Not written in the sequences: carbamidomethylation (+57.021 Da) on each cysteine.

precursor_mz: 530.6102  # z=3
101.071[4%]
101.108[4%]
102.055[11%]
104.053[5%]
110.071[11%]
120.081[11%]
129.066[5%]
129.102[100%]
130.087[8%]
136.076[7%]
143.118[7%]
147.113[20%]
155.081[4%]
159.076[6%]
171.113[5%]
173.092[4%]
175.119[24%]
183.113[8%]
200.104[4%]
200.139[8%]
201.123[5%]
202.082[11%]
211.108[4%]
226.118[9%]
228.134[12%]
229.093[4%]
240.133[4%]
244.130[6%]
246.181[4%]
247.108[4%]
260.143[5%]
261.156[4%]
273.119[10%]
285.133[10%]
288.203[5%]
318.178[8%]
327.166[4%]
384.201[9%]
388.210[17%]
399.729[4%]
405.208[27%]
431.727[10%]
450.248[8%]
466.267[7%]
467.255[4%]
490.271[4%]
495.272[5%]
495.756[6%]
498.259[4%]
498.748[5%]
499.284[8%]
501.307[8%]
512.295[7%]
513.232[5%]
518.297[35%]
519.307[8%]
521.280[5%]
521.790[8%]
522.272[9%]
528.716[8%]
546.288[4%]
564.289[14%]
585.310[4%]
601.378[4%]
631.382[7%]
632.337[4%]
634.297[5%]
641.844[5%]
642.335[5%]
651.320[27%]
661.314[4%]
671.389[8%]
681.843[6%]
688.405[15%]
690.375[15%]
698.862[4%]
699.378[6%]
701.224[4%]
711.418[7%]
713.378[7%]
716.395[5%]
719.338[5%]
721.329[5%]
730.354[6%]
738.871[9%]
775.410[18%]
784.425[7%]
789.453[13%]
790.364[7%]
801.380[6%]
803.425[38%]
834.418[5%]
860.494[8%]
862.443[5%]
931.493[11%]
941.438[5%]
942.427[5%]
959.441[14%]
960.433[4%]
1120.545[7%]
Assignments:
ion	m/z
y(1)+ +K	147.113
y(2)+ +N	261.156
y(3)+ +G	318.178
y(4)+ +S	405.208
y(5)+ +L	518.297
y(6)+ +I	631.382
y(7)+ +G	688.405
y(8)+ +T	789.453
y(11)+ +DTD	1120.545
y(13)++ +NK	681.843
y(14)++ +N	738.871
b(2)+ +IN	228.134
b(5)+ +NKD	585.310
b(7)+ +TD	801.380
b(9)+ +TG	959.441
y(1)-H2O+	129.102
y(1)-NH3+	130.087
y(2)-NH3+	244.130
y(14)-NH3++	730.354
b(2)-NH3+	211.108
b(9)-H2O+	941.438
b(9)-NH3+	942.427
a(2)+	200.139
immonium K	101.108
Rank 1: INNKDTDTGILSGNK [99%]
Elemental formula: C65H112N20O26
Theoretical neutral mass: 1588.8057 Da
Matched intensity: 36%
Order not fixed by the main ion series: N3-K4, T6-D7

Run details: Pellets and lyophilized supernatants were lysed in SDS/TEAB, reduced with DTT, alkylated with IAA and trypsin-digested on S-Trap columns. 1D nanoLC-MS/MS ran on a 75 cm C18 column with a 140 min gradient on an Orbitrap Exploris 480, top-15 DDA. The protein sample was treated with trypsin for digestion. Instrument: Orbitrap Exploris 480, HCD.